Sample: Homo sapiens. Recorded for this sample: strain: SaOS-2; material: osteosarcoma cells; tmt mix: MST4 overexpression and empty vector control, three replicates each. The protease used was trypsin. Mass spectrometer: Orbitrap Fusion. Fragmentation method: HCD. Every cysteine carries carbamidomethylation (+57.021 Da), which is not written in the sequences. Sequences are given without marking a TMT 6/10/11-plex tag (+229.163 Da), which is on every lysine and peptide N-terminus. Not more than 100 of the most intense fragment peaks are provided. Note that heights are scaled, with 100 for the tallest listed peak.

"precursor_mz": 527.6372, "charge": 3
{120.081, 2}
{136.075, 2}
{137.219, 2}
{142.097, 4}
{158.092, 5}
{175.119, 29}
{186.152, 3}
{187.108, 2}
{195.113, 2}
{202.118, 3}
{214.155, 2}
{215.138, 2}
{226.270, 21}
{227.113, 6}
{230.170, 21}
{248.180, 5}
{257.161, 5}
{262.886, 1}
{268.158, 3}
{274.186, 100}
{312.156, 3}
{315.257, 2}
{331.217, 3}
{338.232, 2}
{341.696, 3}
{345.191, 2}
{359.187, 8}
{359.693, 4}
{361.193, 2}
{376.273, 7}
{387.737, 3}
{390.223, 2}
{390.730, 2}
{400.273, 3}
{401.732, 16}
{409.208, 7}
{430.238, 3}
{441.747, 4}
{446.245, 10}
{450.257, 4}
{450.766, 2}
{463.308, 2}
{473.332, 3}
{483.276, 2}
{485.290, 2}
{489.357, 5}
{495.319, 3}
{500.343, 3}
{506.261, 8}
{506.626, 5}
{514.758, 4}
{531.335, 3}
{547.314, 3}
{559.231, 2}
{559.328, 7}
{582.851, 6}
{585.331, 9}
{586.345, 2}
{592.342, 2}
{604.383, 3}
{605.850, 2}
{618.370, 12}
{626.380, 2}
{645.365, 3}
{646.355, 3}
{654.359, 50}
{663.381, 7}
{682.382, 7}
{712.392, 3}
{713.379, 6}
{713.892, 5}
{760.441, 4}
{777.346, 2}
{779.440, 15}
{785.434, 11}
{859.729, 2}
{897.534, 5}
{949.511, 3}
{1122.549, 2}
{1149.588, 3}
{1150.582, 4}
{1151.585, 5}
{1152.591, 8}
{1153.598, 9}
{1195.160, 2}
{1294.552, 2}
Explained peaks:
175.119 → y1 +R
274.186 → y2 +V
195.113 → y3 2+ +D
585.331 → y5 +PV
682.382 → y6 +P
341.696 → y6 2+
779.440 → y7 +P
390.223 → y7 2+
446.245 → b2 +ES
559.328 → b3 +I
646.355 → b4 +S
401.732 → b5 2+ +R
450.257 → b6 2+ +P
547.314 → b8 2+ +PP
654.359 → b10 2+ +VD
158.092 → y1-NH3
257.161 → y2-NH3
785.434 → b5-NH3
441.747 → b6-NH3 2+
645.365 → b10-H2O 2+
331.217 → a1
531.335 → a3
312.156 → PVD internal
409.208 → PPVD internal
506.261 → PPPVD internal
230.170 → cleaved tag
ID: ESISRPPPVDVR
Match confidence: 0.99
Backbone bonds with an ion: 10 of 11; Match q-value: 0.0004; Organism: Homo sapiens; Neutral mass: 1579.890 Da; Residues the ladder does not order: E1-S2